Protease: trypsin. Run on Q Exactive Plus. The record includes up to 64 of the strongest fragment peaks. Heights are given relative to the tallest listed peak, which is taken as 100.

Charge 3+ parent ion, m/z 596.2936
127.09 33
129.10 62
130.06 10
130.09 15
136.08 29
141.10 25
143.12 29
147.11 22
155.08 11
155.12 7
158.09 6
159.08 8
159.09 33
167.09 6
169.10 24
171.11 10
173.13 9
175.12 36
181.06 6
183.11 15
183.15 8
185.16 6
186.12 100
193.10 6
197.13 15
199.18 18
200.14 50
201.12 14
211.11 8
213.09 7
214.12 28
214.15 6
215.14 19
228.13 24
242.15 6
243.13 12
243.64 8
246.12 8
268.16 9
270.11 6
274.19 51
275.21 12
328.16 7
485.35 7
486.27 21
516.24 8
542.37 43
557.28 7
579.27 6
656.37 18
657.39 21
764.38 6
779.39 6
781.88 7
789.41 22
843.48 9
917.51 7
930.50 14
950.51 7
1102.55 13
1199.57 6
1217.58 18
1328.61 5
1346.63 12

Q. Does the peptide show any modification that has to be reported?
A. Negative.

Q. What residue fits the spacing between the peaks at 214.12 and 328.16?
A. Gap of 114.04 observed, consistent with residue mass 114.04 for asparagine (N).

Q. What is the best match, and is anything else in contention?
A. NVNLEDGDSWDGPIKK (prob. 99%)

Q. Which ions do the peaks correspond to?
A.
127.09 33 ?
129.10 62 y1-H2O
130.06 10 ?
130.09 15 y1-NH3
136.08 29 ?
141.10 25 ?
143.12 29 ?
147.11 22 y1
155.08 11 ?
155.12 7 ?
158.09 6 ?
159.08 8 ?
159.09 33 Imm-W
167.09 6 ?
169.10 24 ?
171.11 10 ?
173.13 9 ?
175.12 36 ?
181.06 6 ?
183.11 15 ?
183.15 8 ?
185.16 6 ?
186.12 100 a2
193.10 6 ?
197.13 15 ?
199.18 18 ?
200.14 50 ?
201.12 14 ?
211.11 8 ?
213.09 7 ?
214.12 28 b2
214.15 6 ?
215.14 19 ?
228.13 24 ?
242.15 6 ?
243.13 12 ?
243.64 8 ?
246.12 8 ?
268.16 9 internal-GPI
270.11 6 internal-DGP
274.19 51 ?
275.21 12 y2
328.16 7 b3
485.35 7 y4
486.27 21 ?
516.24 8 ?
542.37 43 y5
557.28 7 ?
579.27 6 ?
656.37 18 ?
657.39 21 y6
764.38 6 ?
779.39 6 ?
781.88 7 ?
789.41 22 ?
843.48 9 y7
917.51 7 ?
930.50 14 y8
950.51 7 ?
1102.55 13 y10
1199.57 6 y11-H2O
1217.58 18 y11
1328.61 5 y12-H2O
1346.63 12 y12

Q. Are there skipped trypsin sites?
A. Total missed: 1 (after K15).

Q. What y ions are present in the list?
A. y1, y2, y4, y5, y6, y7, y8, y10, y11 and y12.